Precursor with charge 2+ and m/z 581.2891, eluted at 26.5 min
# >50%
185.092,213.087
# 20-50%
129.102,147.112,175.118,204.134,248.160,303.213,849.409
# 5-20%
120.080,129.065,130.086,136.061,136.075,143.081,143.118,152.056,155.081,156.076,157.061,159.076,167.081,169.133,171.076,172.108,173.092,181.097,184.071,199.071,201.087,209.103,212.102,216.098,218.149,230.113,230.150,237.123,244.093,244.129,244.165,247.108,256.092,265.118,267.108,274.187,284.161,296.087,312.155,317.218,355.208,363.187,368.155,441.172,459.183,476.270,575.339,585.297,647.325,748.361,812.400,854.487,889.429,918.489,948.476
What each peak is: 147.112 = y1 +K, 248.160 = y2 +T, 363.187 = y3 +D, 476.270 = y4 +I, 575.339 = y5 +V, 918.489 = y9, 129.065 = b1 +(+57.02)-A, 244.093 = b2 +D, 459.183 = b5 +GGT, 129.102 = y1-H2O, 130.086 = y1-NH3, 230.150 = y2-H2O, 441.172 = b5-H2O, 216.098 = a2
Interpretation: (+57.02)-ADGGTQVIDTK
Estimated probability: 85%
Runners-up: none
PTMs: carbamidomethylation on the N-terminus
Elemental formula: C47H80N14O20
Calculated mass: 1160.5673 Da
Error: -3.2 ppm
Share of listed intensity explained: 24%
Bond coverage: 8 of 10
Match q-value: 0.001
Organism: Homo sapiens
Observed mass: 1160.564 Da

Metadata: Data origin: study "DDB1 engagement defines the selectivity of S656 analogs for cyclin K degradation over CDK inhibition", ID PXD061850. Biological source: Homo sapiens. Sample conditions: strain: OCI-AML5; material: cells. Enzymatic digestion was performed using trypsin. For these measurements the instrument was Q Exactive HF and fragmentation was done by HCD.